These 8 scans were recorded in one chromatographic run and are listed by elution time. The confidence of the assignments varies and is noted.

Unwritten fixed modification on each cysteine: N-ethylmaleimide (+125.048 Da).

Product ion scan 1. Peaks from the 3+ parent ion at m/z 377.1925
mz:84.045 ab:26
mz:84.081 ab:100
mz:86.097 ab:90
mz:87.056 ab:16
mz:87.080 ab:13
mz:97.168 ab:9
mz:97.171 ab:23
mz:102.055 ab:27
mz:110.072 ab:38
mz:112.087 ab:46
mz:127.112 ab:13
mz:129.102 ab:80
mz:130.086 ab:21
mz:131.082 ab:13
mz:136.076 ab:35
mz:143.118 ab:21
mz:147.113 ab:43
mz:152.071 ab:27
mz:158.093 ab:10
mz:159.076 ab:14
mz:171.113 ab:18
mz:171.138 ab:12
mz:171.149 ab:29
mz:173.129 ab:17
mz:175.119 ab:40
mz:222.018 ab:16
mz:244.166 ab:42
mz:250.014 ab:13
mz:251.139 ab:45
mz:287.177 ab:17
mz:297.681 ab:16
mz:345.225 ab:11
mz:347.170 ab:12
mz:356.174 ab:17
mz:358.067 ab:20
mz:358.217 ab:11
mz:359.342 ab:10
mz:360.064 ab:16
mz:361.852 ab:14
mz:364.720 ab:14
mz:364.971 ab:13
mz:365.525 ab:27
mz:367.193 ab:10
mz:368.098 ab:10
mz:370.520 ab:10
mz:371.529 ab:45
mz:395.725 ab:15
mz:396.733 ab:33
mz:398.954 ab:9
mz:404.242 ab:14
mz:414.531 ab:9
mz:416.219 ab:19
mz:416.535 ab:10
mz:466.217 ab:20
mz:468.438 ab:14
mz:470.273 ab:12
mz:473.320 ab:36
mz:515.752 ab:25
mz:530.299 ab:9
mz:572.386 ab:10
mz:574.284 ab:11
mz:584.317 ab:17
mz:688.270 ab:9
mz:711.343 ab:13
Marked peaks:
84.045	imm. E-H2O
84.081	imm. K-NH3
87.056	imm. N
102.055	imm. E
110.072	imm. H
129.102	y1-H2O
130.086	y1-NH3
136.076	imm. Y
147.113	y1
171.149	a2
244.166	y2
347.170	y6-H2O 2+
356.174	y6 2+
466.217	y8 2+
515.752	y9 2+
574.284	y5
711.343	y6
Suggested sequence: VVGYHSNEPK
Match confidence: highly likely, 95%
Modifications: none
Calculated monoisotopic mass: 1128.5564 Da
Precursor mass error: -0.6 ppm
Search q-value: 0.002
Source protein: LD20667p (Zir, Q9VPI9)
Species: Drosophila melanogaster

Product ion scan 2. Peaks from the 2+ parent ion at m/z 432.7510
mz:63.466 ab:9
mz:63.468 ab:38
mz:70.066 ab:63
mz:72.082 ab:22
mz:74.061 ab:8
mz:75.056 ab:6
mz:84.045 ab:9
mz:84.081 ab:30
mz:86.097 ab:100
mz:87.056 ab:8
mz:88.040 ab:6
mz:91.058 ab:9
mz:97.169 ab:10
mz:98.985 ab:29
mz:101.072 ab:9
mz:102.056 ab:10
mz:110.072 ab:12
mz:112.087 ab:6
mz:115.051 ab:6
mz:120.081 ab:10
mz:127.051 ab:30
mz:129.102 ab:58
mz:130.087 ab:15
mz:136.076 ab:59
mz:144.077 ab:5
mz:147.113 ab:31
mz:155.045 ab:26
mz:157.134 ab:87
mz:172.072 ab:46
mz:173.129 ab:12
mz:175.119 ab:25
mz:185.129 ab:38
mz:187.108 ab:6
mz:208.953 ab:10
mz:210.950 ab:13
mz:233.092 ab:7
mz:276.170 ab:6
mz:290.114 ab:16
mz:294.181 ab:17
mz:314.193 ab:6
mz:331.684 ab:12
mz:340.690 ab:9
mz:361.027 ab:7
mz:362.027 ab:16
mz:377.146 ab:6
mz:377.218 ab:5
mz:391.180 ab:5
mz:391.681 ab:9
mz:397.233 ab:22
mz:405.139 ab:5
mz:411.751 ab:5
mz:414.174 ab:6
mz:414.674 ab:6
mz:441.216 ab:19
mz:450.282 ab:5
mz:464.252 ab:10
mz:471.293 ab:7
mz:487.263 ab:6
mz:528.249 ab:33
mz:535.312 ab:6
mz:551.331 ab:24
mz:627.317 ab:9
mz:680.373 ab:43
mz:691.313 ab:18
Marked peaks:
74.061	imm. T
84.045	imm. E-H2O
84.081	imm. K-NH3
86.097	imm. L/I
102.056	imm. E
112.087	imm. R-NH3
120.081	imm. F
157.134	a2
175.119	y1
185.129	b2
276.170	y4 2+
331.684	y5-H2O 2+
340.690	y5 2+
377.218	internal-TFK
397.233	y6 2+
450.282	y3
551.331	y4
680.373	y5
Suggested sequence: ALETFKR
Match confidence: more likely than not, 80%

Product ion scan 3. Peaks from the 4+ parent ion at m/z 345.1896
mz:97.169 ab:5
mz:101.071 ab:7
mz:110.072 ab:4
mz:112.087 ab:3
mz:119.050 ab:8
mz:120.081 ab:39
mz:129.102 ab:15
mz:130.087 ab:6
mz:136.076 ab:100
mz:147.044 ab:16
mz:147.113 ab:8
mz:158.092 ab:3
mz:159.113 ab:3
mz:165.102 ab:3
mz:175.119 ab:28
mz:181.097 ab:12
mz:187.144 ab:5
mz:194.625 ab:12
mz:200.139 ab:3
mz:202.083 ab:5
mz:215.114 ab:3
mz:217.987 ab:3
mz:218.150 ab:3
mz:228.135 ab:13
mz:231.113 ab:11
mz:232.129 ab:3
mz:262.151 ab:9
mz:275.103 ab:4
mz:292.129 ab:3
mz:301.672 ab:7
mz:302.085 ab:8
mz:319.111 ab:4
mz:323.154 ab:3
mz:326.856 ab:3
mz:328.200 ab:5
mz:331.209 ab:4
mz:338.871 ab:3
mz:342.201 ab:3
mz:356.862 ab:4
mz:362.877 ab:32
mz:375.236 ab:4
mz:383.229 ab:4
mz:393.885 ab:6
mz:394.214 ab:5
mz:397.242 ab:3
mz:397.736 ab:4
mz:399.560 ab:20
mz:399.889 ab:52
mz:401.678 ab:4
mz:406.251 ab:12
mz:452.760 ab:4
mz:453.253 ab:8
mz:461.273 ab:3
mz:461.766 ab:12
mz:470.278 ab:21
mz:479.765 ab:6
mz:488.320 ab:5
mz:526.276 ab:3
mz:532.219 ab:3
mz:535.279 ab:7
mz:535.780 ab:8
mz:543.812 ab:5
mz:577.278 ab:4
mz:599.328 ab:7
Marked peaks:
101.071	imm. Q
112.087	imm. R-NH3
120.081	imm. F
129.102	y1-H2O
130.087	y1-NH3
136.076	imm. Y
147.113	y1
275.103	b2-NH3
292.129	b2
362.877	y9 3+
397.242	y7-H2O 2+
397.736	y7-NH3 2+
406.251	y7 2+
461.273	y8-H2O 2+
461.766	y8-NH3 2+
470.278	y8 2+
543.812	y9 2+
599.328	y10-NH3 2+
Suggested sequence: YQFQTRPRPGK
Match confidence: about even, 55%

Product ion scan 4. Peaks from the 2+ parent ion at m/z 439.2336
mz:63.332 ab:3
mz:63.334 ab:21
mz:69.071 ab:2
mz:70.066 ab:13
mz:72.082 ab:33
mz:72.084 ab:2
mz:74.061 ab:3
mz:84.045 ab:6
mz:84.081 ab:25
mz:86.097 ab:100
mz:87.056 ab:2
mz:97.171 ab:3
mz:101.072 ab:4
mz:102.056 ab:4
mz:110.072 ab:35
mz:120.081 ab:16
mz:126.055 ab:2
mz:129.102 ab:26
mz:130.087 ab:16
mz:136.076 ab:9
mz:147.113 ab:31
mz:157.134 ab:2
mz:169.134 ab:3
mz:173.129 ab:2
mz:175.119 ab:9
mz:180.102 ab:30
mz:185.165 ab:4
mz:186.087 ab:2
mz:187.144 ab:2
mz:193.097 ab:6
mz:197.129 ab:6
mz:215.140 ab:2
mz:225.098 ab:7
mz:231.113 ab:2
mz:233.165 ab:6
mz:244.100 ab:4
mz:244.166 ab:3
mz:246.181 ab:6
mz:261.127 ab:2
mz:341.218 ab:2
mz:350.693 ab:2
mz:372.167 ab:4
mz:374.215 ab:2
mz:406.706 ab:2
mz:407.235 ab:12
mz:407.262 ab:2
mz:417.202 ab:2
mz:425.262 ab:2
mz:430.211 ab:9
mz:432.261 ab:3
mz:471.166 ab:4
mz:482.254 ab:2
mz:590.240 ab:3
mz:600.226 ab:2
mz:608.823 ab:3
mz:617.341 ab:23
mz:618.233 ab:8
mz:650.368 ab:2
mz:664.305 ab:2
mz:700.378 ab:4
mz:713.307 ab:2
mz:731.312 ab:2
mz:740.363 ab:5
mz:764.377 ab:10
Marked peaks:
72.082	imm. V
84.045	imm. Q-NH3
84.081	imm. K-NH3
86.097	imm. L/I
101.072	imm. Q
129.102	y1-H2O
130.087	y1-NH3
147.113	y1
197.129	b2-CH4SO
246.181	y2
261.127	b2
372.167	internal-GQW
407.235	precursor-CH4SO 2+
432.261	y3
617.341	y5
700.378	y6-CH4SO
764.377	y6
Suggested sequence: LM(ox)GQWVK
Match confidence: more likely than not, 80%

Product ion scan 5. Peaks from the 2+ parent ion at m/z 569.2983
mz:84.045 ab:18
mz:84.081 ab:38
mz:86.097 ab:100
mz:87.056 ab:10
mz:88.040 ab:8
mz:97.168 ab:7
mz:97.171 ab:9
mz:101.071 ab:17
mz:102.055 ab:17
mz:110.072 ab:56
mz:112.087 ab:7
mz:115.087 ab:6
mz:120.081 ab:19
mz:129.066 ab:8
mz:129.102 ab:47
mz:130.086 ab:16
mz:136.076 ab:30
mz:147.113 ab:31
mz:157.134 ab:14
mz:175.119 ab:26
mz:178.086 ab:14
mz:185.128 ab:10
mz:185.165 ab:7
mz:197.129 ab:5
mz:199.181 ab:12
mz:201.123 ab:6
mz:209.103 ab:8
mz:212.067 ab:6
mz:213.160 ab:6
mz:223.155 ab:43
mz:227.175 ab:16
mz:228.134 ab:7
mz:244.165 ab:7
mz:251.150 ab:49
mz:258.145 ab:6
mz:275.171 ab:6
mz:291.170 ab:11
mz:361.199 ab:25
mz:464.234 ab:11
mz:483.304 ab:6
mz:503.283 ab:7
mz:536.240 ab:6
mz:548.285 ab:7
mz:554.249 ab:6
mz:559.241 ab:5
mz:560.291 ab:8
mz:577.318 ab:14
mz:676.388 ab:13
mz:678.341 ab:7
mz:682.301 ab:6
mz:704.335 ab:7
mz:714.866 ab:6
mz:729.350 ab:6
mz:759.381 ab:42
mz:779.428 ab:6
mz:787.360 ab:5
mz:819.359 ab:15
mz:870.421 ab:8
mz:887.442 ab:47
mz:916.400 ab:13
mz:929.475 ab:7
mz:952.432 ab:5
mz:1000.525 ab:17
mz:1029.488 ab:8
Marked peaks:
84.045	imm. E-H2O
86.097	imm. L/I
87.056	imm. N
101.071	imm. Q
102.055	imm. E
110.072	imm. H
112.087	imm. R-NH3
175.119	y1
223.155	a2
228.134	internal-NL
251.150	b2
361.199	b3-H2O
560.291	precursor-H2O 2+
759.381	y6
870.421	y7-NH3
887.442	y7
1000.525	y8
Suggested sequence: HLQPENLMR
Match confidence: about even, 55%

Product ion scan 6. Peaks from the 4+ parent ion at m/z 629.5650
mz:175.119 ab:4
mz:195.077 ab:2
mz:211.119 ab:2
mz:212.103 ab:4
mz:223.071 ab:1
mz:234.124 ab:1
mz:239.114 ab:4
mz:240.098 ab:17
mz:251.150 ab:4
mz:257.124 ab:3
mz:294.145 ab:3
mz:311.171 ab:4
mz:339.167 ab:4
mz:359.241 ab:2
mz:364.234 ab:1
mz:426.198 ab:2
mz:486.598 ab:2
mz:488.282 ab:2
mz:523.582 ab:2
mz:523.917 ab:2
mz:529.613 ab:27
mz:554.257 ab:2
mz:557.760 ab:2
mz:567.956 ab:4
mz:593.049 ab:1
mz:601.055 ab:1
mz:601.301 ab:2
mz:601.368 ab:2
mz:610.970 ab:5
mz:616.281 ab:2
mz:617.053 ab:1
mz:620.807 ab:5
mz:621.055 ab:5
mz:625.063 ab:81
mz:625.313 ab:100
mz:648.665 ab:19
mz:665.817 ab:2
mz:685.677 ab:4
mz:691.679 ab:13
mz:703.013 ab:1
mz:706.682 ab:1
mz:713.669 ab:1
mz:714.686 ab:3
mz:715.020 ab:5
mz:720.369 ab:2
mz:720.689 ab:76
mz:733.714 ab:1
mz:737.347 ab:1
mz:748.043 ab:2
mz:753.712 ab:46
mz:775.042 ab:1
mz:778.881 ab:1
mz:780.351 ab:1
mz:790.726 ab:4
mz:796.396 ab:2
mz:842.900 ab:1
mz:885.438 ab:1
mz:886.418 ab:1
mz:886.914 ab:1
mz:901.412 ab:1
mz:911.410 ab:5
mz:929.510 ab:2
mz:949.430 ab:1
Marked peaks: no assignments
Suggested sequence: no peptide assigned

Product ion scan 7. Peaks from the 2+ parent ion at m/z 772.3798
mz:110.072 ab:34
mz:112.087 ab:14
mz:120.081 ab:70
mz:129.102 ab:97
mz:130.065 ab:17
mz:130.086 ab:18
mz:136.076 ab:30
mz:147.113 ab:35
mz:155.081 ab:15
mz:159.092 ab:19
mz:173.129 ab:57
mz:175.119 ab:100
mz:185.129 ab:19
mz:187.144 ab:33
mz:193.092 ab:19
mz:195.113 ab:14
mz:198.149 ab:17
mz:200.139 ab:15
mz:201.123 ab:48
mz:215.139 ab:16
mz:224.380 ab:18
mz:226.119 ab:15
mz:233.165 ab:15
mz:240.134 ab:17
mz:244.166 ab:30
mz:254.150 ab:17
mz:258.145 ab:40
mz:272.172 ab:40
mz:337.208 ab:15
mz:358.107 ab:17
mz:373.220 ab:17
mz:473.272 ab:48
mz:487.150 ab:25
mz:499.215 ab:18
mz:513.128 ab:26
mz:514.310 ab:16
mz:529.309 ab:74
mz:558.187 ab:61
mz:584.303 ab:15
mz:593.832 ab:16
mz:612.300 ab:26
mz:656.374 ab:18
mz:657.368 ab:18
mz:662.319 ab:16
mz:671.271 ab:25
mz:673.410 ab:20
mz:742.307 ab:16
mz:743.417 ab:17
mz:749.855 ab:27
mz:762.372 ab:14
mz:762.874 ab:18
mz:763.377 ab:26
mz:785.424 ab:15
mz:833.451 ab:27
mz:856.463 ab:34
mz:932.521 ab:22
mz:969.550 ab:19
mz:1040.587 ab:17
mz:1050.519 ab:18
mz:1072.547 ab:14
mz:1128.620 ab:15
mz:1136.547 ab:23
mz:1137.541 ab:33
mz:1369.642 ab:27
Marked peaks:
112.087	imm. R-NH3
175.119	y1
337.208	y6 2+
358.107	b2
487.150	b3
514.310	y4-NH3
529.309	y10 2+
558.187	b4
593.832	y11 2+
671.271	b5
673.410	y6
742.307	b6
763.377	precursor-H2O 2+
785.424	y7-NH3
856.463	y8-NH3
969.550	y9-NH3
1040.587	y10-NH3
1369.642	b12
Suggested sequence: CEEALAEAASLRR
Match confidence: almost certain, 98%
Modifications: only the fixed ones
Calculated monoisotopic mass: 1542.7460 Da
Precursor mass error: -0.6 ppm
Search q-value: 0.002
Source protein: Transport and Golgi organization protein 1 (Tango1, Q9VMA7)
Species: Drosophila melanogaster

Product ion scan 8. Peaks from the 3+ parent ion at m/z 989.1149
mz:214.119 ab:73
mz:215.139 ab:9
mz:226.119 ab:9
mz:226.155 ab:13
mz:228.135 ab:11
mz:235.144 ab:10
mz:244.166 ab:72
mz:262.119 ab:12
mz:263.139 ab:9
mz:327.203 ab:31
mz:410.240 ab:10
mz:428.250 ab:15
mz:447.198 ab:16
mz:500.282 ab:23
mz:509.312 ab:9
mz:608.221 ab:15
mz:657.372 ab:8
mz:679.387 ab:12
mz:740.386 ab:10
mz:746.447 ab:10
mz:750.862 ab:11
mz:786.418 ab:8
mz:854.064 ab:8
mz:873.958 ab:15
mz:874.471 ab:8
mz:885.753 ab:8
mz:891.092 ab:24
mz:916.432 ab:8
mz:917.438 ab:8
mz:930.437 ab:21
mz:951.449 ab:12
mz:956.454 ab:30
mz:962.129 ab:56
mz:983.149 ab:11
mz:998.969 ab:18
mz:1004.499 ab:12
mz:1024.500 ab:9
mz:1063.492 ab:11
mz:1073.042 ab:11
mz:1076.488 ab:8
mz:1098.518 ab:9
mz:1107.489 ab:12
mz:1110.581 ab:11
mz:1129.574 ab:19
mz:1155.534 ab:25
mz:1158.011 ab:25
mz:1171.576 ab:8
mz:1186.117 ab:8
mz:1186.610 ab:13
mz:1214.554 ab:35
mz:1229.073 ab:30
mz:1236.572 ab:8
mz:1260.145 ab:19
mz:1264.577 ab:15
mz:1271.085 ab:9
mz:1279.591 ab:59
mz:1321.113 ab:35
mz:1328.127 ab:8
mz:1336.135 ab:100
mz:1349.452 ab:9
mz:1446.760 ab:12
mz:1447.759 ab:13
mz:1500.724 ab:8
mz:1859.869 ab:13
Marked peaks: no assignments
Suggested sequence: unidentified

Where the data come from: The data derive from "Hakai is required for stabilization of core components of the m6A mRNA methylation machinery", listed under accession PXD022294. The sample was obtained from Drosophila melanogaster. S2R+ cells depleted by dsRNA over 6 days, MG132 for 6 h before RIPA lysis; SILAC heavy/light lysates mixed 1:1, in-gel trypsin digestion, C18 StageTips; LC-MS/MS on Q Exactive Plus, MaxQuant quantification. Recorded for this sample: strain: S2R+; material: cells; genotype: control knockdown (lacZ dsRNA). Enzyme: trypsin. Instrument and fragmentation method: Q Exactive Plus, HCD.